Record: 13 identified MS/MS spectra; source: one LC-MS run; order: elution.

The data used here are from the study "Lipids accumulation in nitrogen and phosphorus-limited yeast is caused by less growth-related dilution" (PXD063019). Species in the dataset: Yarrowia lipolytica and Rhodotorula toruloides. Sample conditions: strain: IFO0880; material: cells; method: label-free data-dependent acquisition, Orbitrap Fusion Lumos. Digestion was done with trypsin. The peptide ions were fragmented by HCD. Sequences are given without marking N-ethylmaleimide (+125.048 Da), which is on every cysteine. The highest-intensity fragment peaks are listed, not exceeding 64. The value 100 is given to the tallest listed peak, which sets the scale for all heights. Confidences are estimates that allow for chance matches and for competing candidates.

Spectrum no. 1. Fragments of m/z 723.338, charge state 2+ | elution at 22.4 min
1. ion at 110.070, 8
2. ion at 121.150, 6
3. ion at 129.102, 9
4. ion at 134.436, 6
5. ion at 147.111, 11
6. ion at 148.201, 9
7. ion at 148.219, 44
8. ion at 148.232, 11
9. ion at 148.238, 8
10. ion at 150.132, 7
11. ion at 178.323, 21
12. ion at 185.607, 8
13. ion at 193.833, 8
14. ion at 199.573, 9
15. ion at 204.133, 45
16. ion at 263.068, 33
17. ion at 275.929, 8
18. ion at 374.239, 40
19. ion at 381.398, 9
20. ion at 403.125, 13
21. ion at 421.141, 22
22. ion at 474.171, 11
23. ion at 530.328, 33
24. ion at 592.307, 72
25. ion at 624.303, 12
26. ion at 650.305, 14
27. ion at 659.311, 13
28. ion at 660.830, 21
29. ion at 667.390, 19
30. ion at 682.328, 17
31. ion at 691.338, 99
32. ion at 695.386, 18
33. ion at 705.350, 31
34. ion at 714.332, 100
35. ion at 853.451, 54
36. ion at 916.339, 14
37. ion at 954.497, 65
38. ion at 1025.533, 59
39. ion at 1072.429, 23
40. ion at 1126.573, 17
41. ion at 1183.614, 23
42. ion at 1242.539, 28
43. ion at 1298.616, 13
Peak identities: 110.070 -> Imm-H | 129.102 -> y1-H2O | 147.111 -> y1 | 204.133 -> y2 | 263.068 -> b2 | 374.239 -> y4 | 403.125 -> b4-H2O | 421.141 -> b4 | 474.171 -> b5-H2O | 530.328 -> y6 | 592.307 -> y13 2+ | 667.390 -> y7 | 691.338 -> parent-CH4SO 2+ | 714.332 -> parent-H2O 2+ | 853.451 -> y9 | 916.339 -> b9 | 954.497 -> y10 | 1025.533 -> y11 | 1072.429 -> b11 | 1126.573 -> y12 | 1183.614 -> y13 | 1242.539 -> b13 | 1298.616 -> y14
Best candidate: M(ox)DGTATGEHGVGIGK (0.99)

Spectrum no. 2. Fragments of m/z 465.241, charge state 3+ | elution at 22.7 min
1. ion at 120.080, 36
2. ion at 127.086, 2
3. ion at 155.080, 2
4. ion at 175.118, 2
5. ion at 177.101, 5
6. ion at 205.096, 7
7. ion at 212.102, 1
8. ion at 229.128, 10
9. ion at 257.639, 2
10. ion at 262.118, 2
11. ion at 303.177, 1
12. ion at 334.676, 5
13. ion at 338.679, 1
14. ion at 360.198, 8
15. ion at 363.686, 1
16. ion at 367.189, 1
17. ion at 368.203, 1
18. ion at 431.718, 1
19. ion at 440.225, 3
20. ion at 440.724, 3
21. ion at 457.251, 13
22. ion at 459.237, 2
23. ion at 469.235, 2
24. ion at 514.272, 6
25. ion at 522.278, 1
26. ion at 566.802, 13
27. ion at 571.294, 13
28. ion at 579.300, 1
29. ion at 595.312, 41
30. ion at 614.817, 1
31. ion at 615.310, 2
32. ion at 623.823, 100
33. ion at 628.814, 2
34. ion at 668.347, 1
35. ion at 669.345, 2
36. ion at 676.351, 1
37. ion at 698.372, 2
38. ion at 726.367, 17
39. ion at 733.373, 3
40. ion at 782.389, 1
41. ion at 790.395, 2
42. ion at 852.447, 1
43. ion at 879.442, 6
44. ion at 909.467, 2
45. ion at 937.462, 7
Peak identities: 120.080 -> Imm-F | 127.086 -> internal GP-CO | 155.080 -> internal GP | 175.118 -> y1 | 177.101 -> a2 | 205.096 -> b2 | 212.102 -> internal GGP | 229.128 -> y5 2+ | 257.639 -> y6 2+ | 262.118 -> b3 | 303.177 -> y3 | 334.676 -> y8 2+ | 360.198 -> y4 | 363.686 -> b8 2+ | 368.203 -> internal GGPR | 431.718 -> b10-H2O 2+ | 440.225 -> y11 2+ | 440.724 -> b10 2+ | 457.251 -> y5 | 459.237 -> parent-H2O 3+ | 469.235 -> b11 2+ | 514.272 -> y6 | 566.802 -> y13 2+ | 571.294 -> y7 | 595.312 -> y14 2+ | 615.310 -> y15-NH3 2+ | 623.823 -> y15 2+ | 668.347 -> y8 | 669.345 -> b7 | 698.372 -> a8 | 726.367 -> b8 | 782.389 -> y10 | 879.442 -> y11 | 909.467 -> a11 | 937.462 -> b11
Best candidate: FGGPRPGGPGGPGGAR (0.99)

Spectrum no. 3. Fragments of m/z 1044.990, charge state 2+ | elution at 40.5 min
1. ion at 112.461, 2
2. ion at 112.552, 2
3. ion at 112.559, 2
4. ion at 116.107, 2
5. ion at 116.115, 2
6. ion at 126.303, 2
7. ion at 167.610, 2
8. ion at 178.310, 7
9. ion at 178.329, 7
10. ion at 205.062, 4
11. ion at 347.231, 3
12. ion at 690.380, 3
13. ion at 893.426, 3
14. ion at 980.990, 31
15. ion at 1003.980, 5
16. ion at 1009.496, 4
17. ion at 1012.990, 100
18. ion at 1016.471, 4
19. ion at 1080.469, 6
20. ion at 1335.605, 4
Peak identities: 205.062 -> b2 | 347.231 -> y3 | 690.380 -> y6-CH4SO | 893.426 -> y15 2+ | 1009.496 -> y9 | 1012.990 -> parent-CH4SO 2+ | 1016.471 -> y17 2+ | 1080.469 -> b9 | 1335.605 -> b12
Best candidate: GM(ox)VFSEEQRPGTPM(ox)YTVK (0.90)

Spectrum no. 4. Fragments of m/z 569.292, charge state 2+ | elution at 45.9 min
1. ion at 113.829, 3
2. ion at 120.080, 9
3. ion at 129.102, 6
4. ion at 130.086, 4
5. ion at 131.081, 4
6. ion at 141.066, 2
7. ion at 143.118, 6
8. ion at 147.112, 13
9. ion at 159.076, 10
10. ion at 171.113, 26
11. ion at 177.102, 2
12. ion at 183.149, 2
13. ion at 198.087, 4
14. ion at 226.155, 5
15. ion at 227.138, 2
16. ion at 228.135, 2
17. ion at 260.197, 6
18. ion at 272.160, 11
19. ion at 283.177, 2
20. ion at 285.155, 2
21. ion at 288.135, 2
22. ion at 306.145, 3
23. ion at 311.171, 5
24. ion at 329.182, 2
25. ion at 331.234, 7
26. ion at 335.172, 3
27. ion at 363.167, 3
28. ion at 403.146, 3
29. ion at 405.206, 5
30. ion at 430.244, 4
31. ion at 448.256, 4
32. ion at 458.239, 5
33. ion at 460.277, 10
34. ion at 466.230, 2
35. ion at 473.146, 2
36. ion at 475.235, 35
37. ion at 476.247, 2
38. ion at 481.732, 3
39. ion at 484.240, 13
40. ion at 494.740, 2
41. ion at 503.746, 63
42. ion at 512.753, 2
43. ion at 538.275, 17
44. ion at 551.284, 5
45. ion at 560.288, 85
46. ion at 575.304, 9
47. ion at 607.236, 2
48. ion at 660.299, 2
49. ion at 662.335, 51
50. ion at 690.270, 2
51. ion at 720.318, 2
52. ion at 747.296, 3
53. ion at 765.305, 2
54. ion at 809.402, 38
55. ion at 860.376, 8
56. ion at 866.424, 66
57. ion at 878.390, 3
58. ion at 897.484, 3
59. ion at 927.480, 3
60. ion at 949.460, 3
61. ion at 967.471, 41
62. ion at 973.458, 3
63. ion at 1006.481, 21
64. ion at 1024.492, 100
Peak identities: 120.080 -> Imm-F | 129.102 -> y1-H2O | 130.086 -> y1-NH3 | 131.081 -> internal GT-CO | 141.066 -> internal GT-H2O | 143.118 -> a2 | 147.112 -> y1 | 159.076 -> internal GT | 171.113 -> b2 | 260.197 -> y2 | 272.160 -> b3 | 288.135 -> internal TGF-H2O | 306.145 -> internal TGF | 311.171 -> b4-H2O | 329.182 -> b4 | 331.234 -> y3 | 363.167 -> internal GTGF | 403.146 -> internal SDEA | 405.206 -> y7 2+ | 448.256 -> a5 | 458.239 -> b5-H2O | 460.277 -> y4 | 475.235 -> y9-H2O 2+ | 476.247 -> b5 | 484.240 -> y9 2+ | 503.746 -> y10-H2O 2+ | 512.753 -> y10 2+ | 560.288 -> parent-H2O 2+ | 575.304 -> y5 | 660.299 -> b7-H2O | 662.335 -> y6 | 809.402 -> y7 | 860.376 -> b9-H2O | 866.424 -> y8 | 878.390 -> b9 | 949.460 -> y9-H2O | 967.471 -> y9 | 973.458 -> b10-H2O | 1006.481 -> y10-H2O | 1024.492 -> y10
Best candidate: IGTGFSDEALK (0.99)

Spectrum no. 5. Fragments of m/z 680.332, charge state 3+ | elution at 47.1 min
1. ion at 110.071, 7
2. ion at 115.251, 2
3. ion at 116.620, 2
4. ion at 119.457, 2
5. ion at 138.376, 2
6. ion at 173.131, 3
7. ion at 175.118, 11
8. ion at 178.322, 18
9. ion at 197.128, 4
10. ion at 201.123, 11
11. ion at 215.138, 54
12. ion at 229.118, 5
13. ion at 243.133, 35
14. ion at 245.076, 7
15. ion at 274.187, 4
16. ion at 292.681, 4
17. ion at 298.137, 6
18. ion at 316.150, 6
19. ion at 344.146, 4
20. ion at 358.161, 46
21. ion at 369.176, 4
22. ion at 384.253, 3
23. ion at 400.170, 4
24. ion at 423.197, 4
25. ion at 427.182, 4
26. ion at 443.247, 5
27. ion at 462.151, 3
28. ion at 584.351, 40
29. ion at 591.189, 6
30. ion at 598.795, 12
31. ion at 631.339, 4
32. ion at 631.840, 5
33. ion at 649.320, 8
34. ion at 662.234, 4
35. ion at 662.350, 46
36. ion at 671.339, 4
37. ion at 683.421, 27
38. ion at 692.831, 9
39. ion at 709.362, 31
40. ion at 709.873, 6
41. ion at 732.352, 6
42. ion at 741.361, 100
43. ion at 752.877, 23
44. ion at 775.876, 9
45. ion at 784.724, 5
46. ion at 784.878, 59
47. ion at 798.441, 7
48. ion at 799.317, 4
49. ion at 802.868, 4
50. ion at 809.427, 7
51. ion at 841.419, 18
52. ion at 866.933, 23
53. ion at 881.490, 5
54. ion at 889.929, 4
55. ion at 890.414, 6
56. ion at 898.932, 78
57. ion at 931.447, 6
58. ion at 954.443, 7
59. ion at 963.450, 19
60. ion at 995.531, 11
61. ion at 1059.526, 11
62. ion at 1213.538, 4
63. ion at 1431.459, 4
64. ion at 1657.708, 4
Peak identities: 110.071 -> Imm-H | 175.118 -> y1 | 197.128 -> internal VP | 201.123 -> internal LS | 215.138 -> a2 | 229.118 -> internal DL | 243.133 -> b2 | 245.076 -> internal ED | 274.187 -> y2 | 292.681 -> y5 2+ | 298.137 -> internal DLS-H2O | 316.150 -> internal DLS | 358.161 -> b3 | 423.197 -> internal PSTH | 584.351 -> y5 | 598.795 -> y10 2+ | 649.320 -> y11 2+ | 683.421 -> y6 | 692.831 -> y12 2+ | 709.362 -> y13-CH4SO 2+ | 732.352 -> y13-H2O 2+ | 741.361 -> y13 2+ | 752.877 -> y14-CH4SO 2+ | 775.876 -> y14-H2O 2+ | 784.878 -> y14 2+ | 798.441 -> y7 | 841.419 -> y15 2+ | 866.933 -> y16-CH4SO 2+ | 889.929 -> y16-H2O 2+ | 890.414 -> y16-NH3 2+ | 898.932 -> y16 2+ | 954.443 -> y17-H2O 2+ | 963.450 -> y17 2+ | 995.531 -> y9-CH4SO | 1059.526 -> y9
Best candidate: LEDLSPSTHNM(ox)DVPNVVR (0.99)

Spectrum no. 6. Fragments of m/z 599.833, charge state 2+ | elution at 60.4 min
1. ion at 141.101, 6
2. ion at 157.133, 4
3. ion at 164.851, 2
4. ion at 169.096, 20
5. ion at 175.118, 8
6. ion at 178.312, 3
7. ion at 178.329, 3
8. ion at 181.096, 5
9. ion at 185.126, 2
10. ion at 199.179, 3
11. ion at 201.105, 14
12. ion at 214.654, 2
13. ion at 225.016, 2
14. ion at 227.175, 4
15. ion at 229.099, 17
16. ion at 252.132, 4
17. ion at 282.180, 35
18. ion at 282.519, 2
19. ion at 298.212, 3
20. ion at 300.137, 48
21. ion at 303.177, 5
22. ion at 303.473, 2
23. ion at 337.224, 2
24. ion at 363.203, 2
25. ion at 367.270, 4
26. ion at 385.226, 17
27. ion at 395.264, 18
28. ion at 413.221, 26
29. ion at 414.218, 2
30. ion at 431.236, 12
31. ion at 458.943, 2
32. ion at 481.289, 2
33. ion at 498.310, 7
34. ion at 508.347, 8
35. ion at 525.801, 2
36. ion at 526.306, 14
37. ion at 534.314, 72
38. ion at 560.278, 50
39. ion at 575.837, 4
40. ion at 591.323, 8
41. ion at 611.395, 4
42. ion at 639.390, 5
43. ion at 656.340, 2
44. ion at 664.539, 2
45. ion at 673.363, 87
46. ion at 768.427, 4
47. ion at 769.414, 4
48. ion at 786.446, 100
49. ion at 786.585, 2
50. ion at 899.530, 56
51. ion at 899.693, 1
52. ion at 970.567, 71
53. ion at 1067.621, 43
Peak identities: 141.101 -> internal PA-CO | 157.133 -> internal AL-CO | 169.096 -> internal PA | 175.118 -> y1 | 185.126 -> internal AL | 199.179 -> internal LL-CO | 201.105 -> a2 | 227.175 -> internal LL | 229.099 -> b2 | 282.180 -> internal PAL | 298.212 -> internal ALL | 300.137 -> b3 | 303.177 -> y2 | 385.226 -> a4 | 395.264 -> internal PALL | 413.221 -> b4 | 431.236 -> y3 | 498.310 -> a5 | 508.347 -> internal PALLL | 525.801 -> y9-NH3 2+ | 526.306 -> b5 | 534.314 -> y9 2+ | 560.278 -> y4 | 591.323 -> parent-NH3 2+ | 611.395 -> a6 | 639.390 -> b6 | 656.340 -> y5-NH3 | 673.363 -> y5 | 768.427 -> b7 | 769.414 -> y6-NH3 | 786.446 -> y6 | 899.530 -> y7 | 970.567 -> y8 | 1067.621 -> y9
Best candidate: MPALLLEQQR (0.99)

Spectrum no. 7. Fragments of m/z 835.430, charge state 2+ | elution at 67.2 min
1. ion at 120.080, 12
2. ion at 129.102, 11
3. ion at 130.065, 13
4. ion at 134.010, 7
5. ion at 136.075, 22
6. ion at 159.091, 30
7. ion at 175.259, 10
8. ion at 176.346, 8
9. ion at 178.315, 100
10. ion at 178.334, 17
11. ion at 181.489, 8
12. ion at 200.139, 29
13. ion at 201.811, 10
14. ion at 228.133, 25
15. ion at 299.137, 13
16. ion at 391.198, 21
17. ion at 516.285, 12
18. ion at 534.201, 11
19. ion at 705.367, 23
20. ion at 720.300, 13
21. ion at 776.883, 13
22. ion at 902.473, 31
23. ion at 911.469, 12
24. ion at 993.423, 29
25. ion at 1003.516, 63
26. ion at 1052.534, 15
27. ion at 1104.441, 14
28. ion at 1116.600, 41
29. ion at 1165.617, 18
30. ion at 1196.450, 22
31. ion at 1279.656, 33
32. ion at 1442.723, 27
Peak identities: 136.075 -> Imm-Y | 200.139 -> a2 | 228.133 -> b2 | 391.198 -> b3 | 516.285 -> y4 | 902.473 -> y8 | 1003.516 -> y9 | 1116.600 -> y10 | 1279.656 -> y11 | 1442.723 -> y12
Best candidate: NIYYLTGESLNQVR (0.90)

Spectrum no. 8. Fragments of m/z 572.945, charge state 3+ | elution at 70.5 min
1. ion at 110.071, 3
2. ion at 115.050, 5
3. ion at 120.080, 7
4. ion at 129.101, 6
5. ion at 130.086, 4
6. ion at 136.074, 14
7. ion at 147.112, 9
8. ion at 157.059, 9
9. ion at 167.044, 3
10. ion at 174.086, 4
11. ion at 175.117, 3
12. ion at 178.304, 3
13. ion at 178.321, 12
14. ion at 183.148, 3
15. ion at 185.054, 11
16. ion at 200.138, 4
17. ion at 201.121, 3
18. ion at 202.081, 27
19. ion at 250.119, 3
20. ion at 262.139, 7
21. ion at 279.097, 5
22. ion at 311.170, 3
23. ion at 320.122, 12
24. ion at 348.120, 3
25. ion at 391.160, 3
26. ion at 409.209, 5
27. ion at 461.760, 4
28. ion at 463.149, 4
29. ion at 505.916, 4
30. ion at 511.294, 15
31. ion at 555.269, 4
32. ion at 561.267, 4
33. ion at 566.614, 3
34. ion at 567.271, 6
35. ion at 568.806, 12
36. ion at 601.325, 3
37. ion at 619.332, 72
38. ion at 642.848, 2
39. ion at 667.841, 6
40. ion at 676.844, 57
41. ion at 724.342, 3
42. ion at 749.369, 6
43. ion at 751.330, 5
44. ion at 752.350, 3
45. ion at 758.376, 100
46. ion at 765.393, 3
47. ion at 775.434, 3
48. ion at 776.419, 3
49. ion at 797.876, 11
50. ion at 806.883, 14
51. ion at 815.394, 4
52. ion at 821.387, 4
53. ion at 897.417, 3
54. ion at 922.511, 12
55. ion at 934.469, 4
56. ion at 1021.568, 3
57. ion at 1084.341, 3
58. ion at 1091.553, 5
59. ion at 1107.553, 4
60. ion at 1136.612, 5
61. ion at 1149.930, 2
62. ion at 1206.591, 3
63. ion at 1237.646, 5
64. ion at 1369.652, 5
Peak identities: 120.080 -> Imm-F | 129.101 -> y1-H2O | 130.086 -> y1-NH3 | 136.074 -> Imm-Y | 147.112 -> y1 | 174.086 -> a2 | 185.054 -> b2-NH3 | 202.081 -> b2 | 262.139 -> y2 | 279.097 -> internal YD | 348.120 -> b3-NH3 | 409.209 -> y3 | 461.760 -> y7 2+ | 463.149 -> b4-NH3 | 505.916 -> y12 3+ | 511.294 -> y8 2+ | 567.271 -> parent-NH3 3+ | 568.806 -> y9 2+ | 601.325 -> y5-H2O | 619.332 -> y10 2+ | 667.841 -> y11-H2O 2+ | 676.844 -> y11 2+ | 749.369 -> y12-H2O 2+ | 758.376 -> y12 2+ | 775.434 -> y6 | 806.883 -> y13-NH3 2+ | 815.394 -> y13 2+ | 922.511 -> y7 | 1021.568 -> y8 | 1136.612 -> y9 | 1237.646 -> y10
Best candidate: SNYDTDVFRPLFDK (0.99)

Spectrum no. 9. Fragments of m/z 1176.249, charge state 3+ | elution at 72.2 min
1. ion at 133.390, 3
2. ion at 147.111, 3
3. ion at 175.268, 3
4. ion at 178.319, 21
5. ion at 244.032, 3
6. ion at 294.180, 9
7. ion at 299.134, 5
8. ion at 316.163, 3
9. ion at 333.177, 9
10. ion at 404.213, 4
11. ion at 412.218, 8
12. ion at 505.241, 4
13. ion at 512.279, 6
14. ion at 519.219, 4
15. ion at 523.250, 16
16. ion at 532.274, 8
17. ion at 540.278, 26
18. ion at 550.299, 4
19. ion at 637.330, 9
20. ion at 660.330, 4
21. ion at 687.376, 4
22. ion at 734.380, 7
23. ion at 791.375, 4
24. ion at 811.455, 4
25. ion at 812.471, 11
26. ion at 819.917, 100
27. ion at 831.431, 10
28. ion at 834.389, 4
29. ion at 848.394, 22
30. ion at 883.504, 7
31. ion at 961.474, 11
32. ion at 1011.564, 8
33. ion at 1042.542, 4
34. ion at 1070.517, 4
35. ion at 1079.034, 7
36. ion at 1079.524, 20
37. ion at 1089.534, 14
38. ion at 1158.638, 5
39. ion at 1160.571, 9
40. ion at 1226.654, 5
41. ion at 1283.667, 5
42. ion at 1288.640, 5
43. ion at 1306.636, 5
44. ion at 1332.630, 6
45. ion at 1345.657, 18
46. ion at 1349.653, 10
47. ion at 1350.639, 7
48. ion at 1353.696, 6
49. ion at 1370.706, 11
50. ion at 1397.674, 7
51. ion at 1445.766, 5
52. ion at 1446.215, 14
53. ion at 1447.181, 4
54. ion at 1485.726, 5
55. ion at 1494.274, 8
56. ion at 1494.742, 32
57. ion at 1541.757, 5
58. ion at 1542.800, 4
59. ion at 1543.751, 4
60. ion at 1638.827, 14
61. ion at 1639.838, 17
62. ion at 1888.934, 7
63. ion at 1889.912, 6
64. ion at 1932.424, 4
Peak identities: 147.111 -> y1 | 294.180 -> internal PPV | 299.134 -> internal PSN | 333.177 -> y3 | 404.213 -> y4 | 412.218 -> internal PSNL | 512.279 -> a6 | 519.219 -> internal PGGYGS | 523.250 -> b6-NH3 | 532.274 -> y6 | 540.278 -> b6 | 550.299 -> internal PPNLAG | 637.330 -> b7 | 660.330 -> y7 | 734.380 -> b8 | 791.375 -> y8 | 819.917 -> y19 2+ | 831.431 -> b9 | 848.394 -> y9 | 961.474 -> y10 | 1042.542 -> b11 | 1070.517 -> y25-NH3 2+ | 1079.034 -> y25 2+ | 1089.534 -> y12 | 1160.571 -> y13 | 1226.654 -> b13 | 1283.667 -> b14 | 1288.640 -> y15 | 1345.657 -> y16 | 1353.696 -> b15-NH3 | 1370.706 -> b15 | 1485.726 -> y34-NH3 2+ | 1541.757 -> y18 | 1638.827 -> y19 | 1639.838 -> y19 13C | 1888.934 -> b21
Best candidate: GAPSNLPPPPNLAGSPGGYGSPPVGGAAGALGMQGAAGEK (0.99)

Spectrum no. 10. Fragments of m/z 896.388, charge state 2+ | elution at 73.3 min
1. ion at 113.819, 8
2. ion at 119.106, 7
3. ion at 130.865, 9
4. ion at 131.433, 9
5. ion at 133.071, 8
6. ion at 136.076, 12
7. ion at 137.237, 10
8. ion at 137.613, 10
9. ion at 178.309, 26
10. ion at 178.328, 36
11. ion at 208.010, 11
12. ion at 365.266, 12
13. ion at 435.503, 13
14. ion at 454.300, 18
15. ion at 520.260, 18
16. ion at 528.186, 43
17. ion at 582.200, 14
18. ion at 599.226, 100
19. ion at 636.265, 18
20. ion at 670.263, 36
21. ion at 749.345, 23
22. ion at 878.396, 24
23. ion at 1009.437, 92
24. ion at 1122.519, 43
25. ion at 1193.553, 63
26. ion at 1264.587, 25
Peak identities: 528.186 -> b4 | 582.200 -> b5-NH3 | 599.226 -> b5 | 636.265 -> y5 | 670.263 -> b6 | 749.345 -> y6 | 878.396 -> y7 | 1009.437 -> y8 | 1122.519 -> y9 | 1193.553 -> y10 | 1264.587 -> y11
Best candidate: CGNQAAIMEIDENMK (0.99)

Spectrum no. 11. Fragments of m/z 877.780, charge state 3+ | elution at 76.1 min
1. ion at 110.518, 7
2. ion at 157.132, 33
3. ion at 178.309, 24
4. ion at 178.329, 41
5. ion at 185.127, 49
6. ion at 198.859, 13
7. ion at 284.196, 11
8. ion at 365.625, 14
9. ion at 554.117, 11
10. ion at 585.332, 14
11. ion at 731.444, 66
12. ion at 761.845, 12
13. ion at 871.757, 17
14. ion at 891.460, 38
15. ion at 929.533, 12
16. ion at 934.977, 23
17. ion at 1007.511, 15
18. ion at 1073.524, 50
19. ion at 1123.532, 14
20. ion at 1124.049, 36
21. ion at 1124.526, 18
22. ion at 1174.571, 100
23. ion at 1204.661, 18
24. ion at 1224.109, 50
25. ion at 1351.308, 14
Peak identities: 157.132 -> a2 | 185.127 -> b2 | 284.196 -> b3 | 731.444 -> y6 | 891.460 -> y16 2+ | 934.977 -> y17 2+ | 1007.511 -> y18-H2O 2+ | 1073.524 -> y19 2+ | 1124.049 -> y20 2+ | 1174.571 -> y21 2+ | 1204.661 -> y11 | 1224.109 -> y22 2+
Best candidate: ALVTTNYSPEHDVSGITDPFLQVK (0.90)

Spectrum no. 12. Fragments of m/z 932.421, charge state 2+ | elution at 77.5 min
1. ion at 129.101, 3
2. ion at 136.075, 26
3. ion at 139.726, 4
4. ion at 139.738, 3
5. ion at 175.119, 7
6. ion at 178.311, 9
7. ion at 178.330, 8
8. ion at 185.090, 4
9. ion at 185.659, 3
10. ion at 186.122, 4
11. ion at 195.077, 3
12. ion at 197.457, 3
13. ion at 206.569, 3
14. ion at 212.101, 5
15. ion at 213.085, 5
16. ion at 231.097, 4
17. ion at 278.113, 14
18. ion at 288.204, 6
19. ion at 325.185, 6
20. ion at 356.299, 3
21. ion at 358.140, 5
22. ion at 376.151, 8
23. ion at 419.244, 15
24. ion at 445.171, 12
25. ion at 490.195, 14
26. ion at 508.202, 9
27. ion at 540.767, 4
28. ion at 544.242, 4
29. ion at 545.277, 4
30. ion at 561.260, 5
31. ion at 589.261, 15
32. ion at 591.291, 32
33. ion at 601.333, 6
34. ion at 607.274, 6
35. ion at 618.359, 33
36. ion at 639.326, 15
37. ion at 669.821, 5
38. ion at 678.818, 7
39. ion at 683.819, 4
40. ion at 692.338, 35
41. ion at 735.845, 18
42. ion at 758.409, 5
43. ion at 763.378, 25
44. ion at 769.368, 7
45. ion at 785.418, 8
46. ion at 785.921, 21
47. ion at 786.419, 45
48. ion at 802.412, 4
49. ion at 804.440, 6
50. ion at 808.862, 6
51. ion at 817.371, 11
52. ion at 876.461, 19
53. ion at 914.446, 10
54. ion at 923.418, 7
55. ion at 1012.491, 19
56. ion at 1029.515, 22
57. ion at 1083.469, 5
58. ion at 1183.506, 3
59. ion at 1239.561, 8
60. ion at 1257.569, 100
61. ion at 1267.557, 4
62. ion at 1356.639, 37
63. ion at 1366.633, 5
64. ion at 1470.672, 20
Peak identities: 136.075 -> Imm-Y | 175.119 -> y1 | 213.085 -> b2-H2O | 231.097 -> b2 | 278.113 -> internal YN | 288.204 -> y2 | 376.151 -> b3-H2O | 419.244 -> y3 | 490.195 -> b4-H2O | 508.202 -> b4 | 589.261 -> b5-H2O | 591.291 -> y5 | 607.274 -> b5 | 669.821 -> y11-H2O 2+ | 678.818 -> y11 2+ | 692.338 -> y6 | 735.845 -> y12 2+ | 763.378 -> y7 | 808.862 -> y13-NH3 2+ | 817.371 -> y13 2+ | 876.461 -> y8 | 923.418 -> parent-H2O 2+ | 1012.491 -> y9-NH3 | 1029.515 -> y9 | 1239.561 -> y10-H2O | 1257.569 -> y10 | 1356.639 -> y11 | 1470.672 -> y12
Best candidate: ETYNVCH(ox)LATGDMLR (0.99)

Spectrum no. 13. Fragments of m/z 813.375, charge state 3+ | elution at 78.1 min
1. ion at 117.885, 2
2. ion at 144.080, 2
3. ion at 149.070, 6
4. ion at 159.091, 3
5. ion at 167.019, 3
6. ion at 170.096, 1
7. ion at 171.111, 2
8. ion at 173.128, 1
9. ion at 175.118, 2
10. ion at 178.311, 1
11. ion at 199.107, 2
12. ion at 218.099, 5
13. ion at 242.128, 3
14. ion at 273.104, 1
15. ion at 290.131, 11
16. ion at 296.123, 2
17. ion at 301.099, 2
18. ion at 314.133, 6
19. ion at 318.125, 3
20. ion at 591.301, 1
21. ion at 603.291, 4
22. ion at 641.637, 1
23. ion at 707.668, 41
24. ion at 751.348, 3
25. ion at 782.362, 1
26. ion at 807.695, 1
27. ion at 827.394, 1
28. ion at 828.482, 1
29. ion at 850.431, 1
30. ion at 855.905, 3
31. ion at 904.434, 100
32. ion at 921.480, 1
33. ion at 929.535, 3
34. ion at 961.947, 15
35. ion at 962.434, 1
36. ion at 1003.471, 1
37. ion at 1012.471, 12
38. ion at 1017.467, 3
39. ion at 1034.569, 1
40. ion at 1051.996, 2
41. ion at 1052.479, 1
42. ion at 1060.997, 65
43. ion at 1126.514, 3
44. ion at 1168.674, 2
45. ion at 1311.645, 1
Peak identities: 159.091 -> Imm-W | 171.111 -> internal IG | 175.118 -> y1 | 199.107 -> internal PT | 290.131 -> a2 | 296.123 -> internal PTD-H2O | 314.133 -> internal PTD | 318.125 -> b2 | 707.668 -> y18 3+ | 751.348 -> y19 3+ | 807.695 -> parent-NH3 3+ | 827.394 -> y13 2+ | 855.905 -> y14 2+ | 904.434 -> y15 2+ | 961.947 -> y16 2+ | 1003.471 -> y17-H2O 2+ | 1012.471 -> y17 2+ | 1051.996 -> y18-H2O 2+ | 1052.479 -> y18-NH3 2+ | 1060.997 -> y18 2+ | 1126.514 -> y19 2+
Best candidate: WMPTDPGCSMYIRPTMIGTR (0.90)